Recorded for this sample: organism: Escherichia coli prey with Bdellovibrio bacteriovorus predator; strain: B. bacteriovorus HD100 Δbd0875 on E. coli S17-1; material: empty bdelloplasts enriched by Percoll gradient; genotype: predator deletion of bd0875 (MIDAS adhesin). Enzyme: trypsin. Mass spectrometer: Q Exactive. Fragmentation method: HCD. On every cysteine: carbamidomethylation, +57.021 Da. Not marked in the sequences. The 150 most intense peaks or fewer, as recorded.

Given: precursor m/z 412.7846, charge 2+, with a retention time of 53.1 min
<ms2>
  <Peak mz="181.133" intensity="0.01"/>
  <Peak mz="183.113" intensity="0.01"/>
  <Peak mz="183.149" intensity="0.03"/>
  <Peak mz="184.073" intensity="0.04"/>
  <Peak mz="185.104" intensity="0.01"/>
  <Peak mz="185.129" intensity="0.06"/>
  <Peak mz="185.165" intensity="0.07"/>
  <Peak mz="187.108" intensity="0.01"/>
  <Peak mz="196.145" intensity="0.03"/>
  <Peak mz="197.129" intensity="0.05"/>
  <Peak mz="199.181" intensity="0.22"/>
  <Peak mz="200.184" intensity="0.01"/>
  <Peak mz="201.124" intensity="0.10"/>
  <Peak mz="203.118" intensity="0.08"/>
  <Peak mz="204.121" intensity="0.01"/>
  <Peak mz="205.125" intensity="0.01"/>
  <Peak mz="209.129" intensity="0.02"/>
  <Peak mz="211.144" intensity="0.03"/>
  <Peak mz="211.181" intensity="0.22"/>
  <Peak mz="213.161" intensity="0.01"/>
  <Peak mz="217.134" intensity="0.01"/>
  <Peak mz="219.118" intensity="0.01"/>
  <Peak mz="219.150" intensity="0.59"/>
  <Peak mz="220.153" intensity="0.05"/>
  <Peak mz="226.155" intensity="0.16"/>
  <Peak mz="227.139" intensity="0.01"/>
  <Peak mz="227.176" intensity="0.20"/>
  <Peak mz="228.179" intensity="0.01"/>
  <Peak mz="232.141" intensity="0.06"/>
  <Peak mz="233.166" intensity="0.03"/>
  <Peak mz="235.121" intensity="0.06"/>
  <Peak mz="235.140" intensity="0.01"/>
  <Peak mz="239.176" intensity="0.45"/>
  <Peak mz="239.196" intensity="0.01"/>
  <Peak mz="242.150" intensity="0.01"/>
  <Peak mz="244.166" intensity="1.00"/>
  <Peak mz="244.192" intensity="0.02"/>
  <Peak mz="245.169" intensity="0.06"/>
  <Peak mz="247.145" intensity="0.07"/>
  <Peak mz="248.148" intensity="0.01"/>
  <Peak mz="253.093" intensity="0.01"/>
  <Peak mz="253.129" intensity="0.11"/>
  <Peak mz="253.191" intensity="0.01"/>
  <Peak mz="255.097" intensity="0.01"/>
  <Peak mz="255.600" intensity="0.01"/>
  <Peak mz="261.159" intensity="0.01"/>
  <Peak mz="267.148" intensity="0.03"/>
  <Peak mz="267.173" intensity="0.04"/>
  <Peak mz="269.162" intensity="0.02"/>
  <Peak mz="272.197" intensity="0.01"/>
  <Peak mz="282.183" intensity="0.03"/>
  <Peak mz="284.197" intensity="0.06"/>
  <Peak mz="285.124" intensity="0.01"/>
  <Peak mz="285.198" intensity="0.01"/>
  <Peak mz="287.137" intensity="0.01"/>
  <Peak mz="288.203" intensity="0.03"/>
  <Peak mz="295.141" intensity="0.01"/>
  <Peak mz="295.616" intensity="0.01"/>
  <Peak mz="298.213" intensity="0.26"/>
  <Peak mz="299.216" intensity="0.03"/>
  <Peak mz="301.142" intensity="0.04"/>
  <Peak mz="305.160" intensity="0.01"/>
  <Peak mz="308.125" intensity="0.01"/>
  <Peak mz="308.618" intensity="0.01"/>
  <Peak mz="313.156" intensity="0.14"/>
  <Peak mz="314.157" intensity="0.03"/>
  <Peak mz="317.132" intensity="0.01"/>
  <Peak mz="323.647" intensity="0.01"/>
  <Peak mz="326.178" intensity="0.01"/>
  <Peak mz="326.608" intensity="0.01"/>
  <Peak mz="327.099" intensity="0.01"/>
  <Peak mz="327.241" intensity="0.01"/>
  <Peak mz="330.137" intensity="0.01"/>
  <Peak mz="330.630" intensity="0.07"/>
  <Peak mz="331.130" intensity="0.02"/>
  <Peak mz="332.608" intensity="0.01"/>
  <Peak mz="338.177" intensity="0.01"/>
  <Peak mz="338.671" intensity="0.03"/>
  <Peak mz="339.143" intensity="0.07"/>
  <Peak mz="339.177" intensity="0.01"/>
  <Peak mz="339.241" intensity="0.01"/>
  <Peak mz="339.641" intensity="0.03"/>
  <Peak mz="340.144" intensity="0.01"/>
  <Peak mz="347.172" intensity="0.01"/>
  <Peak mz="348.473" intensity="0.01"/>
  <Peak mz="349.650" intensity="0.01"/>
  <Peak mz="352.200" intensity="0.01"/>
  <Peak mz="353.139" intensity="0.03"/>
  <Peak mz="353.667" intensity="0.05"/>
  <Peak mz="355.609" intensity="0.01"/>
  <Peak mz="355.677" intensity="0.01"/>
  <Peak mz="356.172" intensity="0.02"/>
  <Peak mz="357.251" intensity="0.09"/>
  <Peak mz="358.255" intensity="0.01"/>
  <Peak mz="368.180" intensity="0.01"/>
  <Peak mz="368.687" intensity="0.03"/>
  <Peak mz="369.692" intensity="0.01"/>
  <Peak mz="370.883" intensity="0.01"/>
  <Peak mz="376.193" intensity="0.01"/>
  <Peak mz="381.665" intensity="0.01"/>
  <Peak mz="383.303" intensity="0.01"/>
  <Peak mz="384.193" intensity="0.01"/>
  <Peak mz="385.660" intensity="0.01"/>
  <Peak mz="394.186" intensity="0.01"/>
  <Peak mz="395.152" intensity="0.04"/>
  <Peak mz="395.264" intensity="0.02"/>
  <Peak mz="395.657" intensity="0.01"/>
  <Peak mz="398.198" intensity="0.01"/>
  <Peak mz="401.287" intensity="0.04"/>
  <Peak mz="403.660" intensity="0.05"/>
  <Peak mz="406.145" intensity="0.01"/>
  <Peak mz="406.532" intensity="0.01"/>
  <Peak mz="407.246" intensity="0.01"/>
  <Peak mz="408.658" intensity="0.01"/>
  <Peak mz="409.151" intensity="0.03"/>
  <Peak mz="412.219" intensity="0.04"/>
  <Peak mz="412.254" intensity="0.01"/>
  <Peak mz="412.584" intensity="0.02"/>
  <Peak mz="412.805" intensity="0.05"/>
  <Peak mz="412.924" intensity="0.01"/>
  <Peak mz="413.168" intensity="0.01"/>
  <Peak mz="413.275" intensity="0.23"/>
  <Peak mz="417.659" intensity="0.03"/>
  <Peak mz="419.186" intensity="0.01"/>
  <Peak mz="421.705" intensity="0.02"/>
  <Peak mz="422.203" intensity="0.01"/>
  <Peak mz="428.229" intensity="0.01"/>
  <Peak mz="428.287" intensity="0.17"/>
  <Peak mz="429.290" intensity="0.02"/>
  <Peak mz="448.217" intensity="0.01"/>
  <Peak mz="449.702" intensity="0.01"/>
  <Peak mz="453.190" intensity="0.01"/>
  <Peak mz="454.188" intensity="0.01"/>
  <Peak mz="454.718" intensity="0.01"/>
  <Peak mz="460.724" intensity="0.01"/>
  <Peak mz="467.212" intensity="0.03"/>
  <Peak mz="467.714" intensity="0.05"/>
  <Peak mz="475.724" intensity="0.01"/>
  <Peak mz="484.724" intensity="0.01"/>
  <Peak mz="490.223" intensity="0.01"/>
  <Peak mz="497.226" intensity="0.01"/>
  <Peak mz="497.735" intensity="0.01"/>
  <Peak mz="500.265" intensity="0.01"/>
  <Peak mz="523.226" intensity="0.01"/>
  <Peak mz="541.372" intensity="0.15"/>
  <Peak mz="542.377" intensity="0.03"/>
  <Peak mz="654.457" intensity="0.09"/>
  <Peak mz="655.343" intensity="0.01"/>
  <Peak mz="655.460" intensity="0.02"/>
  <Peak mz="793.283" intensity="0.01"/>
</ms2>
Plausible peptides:
#1 GLLIALPK: 0.99
Mods: none
Formula: C40H73N9O9
Error: +1.8 ppm
Explained intensity: 32%
Observed mass: 823.555 Da
Stretches of unproven order: G1-L2, P7-K8
Peak annotations: 244.166 -> y2 +PK, 357.251 -> y3 +L, 428.287 -> y4 +A, 541.372 -> y5 +I, 654.457 -> y6 +L, 284.197 -> b3 +GLL, 226.155 -> y2-H2O, 227.139 -> y2-NH3, 339.241 -> y3-H2O, 282.183 -> int(ALP), 298.213 -> int(LIA), 395.264 -> int(IALP), 245.169 -> y2 isotope, 285.198 -> b3 isotope, 299.216 -> int(LIA) isotope, 358.255 -> y3 isotope, 429.290 -> y4 isotope, 542.377 -> y5 isotope, 655.460 -> y6 isotope